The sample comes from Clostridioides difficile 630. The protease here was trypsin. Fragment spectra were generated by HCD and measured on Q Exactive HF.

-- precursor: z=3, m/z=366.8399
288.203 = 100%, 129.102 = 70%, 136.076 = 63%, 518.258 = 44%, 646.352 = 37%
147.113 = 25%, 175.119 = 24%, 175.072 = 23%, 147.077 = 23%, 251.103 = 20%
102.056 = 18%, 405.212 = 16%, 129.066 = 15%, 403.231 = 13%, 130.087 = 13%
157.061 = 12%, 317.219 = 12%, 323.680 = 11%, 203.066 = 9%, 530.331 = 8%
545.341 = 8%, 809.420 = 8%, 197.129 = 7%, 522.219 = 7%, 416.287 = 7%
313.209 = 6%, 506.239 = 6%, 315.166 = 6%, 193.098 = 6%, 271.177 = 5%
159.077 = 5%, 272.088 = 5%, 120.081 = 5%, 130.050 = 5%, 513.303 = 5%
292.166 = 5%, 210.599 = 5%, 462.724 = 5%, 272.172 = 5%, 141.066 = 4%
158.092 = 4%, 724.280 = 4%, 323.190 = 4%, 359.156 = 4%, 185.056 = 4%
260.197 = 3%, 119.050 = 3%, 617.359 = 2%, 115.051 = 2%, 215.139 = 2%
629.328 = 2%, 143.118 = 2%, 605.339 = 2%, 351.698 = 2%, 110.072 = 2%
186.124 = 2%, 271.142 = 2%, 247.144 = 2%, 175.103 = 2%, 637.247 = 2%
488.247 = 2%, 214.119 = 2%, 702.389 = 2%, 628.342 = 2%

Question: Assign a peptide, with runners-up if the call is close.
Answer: SSDYKDDLR
Match confidence: near certain, 99%

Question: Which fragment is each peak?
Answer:
136.076,Imm-Y
147.077,a2
157.061,b2-18
158.092,y1-17
175.072,b2
175.119,y1
185.056,int(SD-18)
203.066,int(SD)
271.177,y2-17
272.088,b3-18
288.203,y2
292.166,int(YK)
315.166,y5-17^2+
323.680,y5^2+
359.156,int(KDD)
403.231,y3
405.212,y6^2+
462.724,y7^2+
506.239,y8^2+
518.258,y4
522.219,int(DYKD)
628.342,y5-18
629.328,y5-17
646.352,y5
809.420,y6

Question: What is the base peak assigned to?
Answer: m/z 288.203 is y2: the last 2 residues (LR), charge 1+.